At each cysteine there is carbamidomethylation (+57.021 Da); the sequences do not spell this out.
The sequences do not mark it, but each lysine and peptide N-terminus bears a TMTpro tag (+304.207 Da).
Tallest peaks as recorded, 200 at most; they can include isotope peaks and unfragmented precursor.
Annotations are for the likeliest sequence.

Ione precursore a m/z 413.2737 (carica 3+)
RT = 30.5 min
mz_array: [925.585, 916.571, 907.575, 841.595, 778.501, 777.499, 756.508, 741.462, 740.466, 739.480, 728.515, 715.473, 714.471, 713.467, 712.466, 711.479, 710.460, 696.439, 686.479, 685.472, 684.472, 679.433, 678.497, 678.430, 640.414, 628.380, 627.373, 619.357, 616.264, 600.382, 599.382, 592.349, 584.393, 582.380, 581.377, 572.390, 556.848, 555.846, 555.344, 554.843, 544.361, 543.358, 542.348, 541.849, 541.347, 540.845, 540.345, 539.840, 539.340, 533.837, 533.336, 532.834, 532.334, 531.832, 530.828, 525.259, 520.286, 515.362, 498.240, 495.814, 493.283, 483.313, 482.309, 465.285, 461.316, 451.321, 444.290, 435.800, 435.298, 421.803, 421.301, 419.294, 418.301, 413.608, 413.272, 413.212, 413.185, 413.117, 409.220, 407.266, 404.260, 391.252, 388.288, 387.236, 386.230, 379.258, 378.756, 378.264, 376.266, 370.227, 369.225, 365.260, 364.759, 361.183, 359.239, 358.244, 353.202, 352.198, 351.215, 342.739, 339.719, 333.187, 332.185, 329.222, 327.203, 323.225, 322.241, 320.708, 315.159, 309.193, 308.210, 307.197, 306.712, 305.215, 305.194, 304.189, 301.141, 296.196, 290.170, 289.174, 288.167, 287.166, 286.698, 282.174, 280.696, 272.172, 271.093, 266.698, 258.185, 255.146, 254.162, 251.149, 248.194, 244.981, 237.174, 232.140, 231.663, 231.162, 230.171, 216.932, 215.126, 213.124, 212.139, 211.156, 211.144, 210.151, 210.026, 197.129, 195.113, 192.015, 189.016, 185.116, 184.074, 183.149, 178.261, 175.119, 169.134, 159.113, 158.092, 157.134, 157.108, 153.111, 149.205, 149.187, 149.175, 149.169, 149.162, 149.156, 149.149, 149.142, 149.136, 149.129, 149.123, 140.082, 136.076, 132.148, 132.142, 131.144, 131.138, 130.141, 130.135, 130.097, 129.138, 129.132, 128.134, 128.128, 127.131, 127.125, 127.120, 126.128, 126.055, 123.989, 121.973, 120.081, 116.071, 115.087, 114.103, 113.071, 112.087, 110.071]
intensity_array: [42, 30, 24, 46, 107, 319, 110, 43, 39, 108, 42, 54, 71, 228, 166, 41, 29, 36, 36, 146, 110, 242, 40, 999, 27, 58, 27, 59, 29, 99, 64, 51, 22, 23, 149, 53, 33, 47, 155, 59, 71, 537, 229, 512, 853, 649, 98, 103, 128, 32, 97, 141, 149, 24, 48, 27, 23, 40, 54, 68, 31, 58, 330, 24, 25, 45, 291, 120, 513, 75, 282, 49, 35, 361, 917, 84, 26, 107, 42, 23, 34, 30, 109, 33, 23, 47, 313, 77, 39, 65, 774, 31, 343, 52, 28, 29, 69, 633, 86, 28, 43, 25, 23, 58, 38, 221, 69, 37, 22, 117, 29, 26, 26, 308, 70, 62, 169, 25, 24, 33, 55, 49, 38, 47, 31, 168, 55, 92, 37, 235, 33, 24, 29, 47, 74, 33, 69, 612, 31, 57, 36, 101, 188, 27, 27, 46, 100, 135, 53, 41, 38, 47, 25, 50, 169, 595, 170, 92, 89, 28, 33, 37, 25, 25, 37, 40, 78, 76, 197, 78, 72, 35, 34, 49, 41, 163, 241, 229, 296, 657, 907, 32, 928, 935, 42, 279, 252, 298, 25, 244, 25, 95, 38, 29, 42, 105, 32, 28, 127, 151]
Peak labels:
175.12: y(1)
272.17: y(2)
369.23: y(3)
185.12: y(3)++
482.31: y(4)
581.38: y(5)
678.43: y(6)
339.72: y(6)++
777.50: y(7)
461.32: b(1)
231.16: b(1)++
280.70: b(2)++
329.22: b(3)++
756.51: b(4)
378.76: b(4)++
435.30: b(5)++
157.11: y(1)-H2O
158.09: y(1)-NH3
254.16: y(2)-H2O
255.15: y(2)-NH3
351.22: y(3)-H2O
352.20: y(3)-NH3
465.29: y(4)-NH3
543.36: b(2)-NH3
640.41: b(3)-NH3
320.71: b(3)-NH3++
739.48: b(4)-NH3
728.52: a(4)
407.27: prec-H2O+++
413.27: prec+++
169.13: internal VP-CO
183.15: internal IP-CO
195.11: internal PP
197.13: internal VP
211.14: internal IP
296.20: internal VPV
112.09: immonium R-NH3
305.22: cleaved tag
126.13: reporter ion
127.12: reporter ion
127.13: reporter ion
127.13: reporter ion
128.13: reporter ion
128.13: reporter ion
129.13: reporter ion
129.14: reporter ion
130.14: reporter ion
130.14: reporter ion
131.14: reporter ion
131.14: reporter ion
132.14: reporter ion
132.15: reporter ion
231.66: b(1)++ isotope
353.20: y(3)-NH3 isotope
370.23: y(3) isotope
379.26: b(4)++ isotope
413.61: prec+++ isotope
435.80: b(5)++ isotope
483.31: y(4) isotope
544.36: b(2)-NH3 isotope
582.38: y(5) isotope
679.43: y(6) isotope
778.50: y(7) isotope
Peptide candidates:
1) RVPVIPPR | 0.99
Mass error: +0.1 ppm | Backbone bonds with an ion: 7 of 7 | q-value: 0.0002 | Taxon: Mus musculus

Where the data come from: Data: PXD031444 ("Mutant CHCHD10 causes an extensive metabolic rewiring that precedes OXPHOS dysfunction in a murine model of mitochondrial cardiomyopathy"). Sample source (organism): Mus musculus. The sample: material: heart. The digest was prepared with trypsin. MS/MS on Orbitrap Fusion Lumos, fragmentation by HCD.